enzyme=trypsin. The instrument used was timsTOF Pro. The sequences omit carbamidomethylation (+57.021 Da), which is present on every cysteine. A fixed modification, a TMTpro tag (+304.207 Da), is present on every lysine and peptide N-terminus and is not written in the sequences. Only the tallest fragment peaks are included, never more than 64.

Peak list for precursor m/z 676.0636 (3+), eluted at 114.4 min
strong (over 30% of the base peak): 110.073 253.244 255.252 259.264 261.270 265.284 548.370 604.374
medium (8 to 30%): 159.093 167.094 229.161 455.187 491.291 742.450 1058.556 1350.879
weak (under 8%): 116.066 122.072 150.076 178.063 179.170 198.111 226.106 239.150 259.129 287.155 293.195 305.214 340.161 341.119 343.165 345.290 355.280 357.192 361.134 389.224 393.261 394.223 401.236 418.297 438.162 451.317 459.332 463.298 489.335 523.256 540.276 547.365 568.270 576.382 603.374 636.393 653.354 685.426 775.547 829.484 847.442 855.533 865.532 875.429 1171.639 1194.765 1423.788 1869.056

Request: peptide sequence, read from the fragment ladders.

The neutral mass of the precursor (m/z 676.0636, 3+) is 2025.169 Da.

With water plus a proton (19.018) as the starting point, the y ladder from the C-terminus reads:
y1 451.317: +432.299 = K(+304.21)
y2 548.370: +97.053 = P
y3 685.426: +137.056 = H
y4 742.450: +57.024 = G
y5 855.533: +113.083 = L/I
From the last y ion up to MH+: 1170.64 = a stretch that the mass alone does not identify

From a start of one proton (1.007), the b ions read from the N-terminal end:
b1 491.291: +490.284 = W with the terminal +304.21
b2 604.374: +113.083 = L/I
b4 829.484: +225.110 = perhaps P + Q (order unknown)
b6 1058.556: +229.072 = perhaps D + N (order unknown)
b7 1171.639: +113.083 = L/I

What the steps support is WL[gap 225.110][gap 229.072]LLGHPK; they leave the rest open. Read L as L or I.

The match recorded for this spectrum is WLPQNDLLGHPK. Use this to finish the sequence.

Gap 225.110 -> PQ (225.111)
Gap 229.072 -> ND (229.070)
Whole peptide: calculated 2025.166 Da, measured 2025.169.

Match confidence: 95%
Peak annotations: 110.07 is imm(H); 159.09 is imm(W); 305.21 is cleaved tag; 340.16 is internal PQN; 451.32 is y1; 455.19 is internal PQND; 463.30 is a1; 491.29 is b1; 548.37 is y2; 568.27 is internal PQNDL; 576.38 is a2; 604.37 is b2; 685.43 is y3; 742.45 is y4; 829.48 is b4; 855.53 is y5; 1058.56 is b6; 1171.64 is b7